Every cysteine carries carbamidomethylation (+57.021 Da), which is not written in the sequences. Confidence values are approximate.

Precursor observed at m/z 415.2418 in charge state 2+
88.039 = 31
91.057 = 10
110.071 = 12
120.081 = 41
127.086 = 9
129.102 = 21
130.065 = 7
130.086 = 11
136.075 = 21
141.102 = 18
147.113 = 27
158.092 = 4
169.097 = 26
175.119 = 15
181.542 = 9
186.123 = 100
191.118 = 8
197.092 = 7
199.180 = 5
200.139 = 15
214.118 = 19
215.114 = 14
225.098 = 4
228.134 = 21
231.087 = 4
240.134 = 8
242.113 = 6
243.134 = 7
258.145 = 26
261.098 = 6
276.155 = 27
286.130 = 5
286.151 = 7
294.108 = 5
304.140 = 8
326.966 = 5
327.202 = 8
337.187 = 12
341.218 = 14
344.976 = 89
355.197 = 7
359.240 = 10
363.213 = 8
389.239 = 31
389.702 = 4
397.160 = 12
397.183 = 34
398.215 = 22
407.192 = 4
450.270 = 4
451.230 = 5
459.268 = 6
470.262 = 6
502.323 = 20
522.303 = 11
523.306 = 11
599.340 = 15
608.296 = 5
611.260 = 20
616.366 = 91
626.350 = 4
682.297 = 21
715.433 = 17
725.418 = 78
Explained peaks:
- 147.113: y1 +K
- 276.155: y2 +E
- 389.239: y3 +L
- 502.323: y4 +L
- 616.366: y5 +N
- 715.433: y6 +V
- 214.118: b2 +NV
- 129.102: y1-18
- 130.086: y1-17
- 258.145: y2-18
- 599.340: y5-17
- 197.092: b2-17
- 186.123: a2
- 327.202: int VNL
- 341.218: int NLL
- 470.262: int NLLE
Hits:
1. NVNLLEK, near certain, 99%
Modified residues: none
Elemental formula: C36H64N10O12
Theoretical neutral mass: 828.4705 Da
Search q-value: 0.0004

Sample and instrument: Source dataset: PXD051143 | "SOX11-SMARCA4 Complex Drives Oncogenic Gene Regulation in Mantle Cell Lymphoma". The sample was obtained from Homo sapiens. Sample details: strain: JVM2; material: nuclear protein extract; genotype: BioID2-SOX11 fusion; treatment: doxycycline 0.1 ug/mL and biotin 50 uM; time: 24 h; extract: streptavidin pull-down of biotinylated proteins. Cleavage enzyme: trypsin. How were the spectra acquired? On Orbitrap Fusion Lumos, using HCD.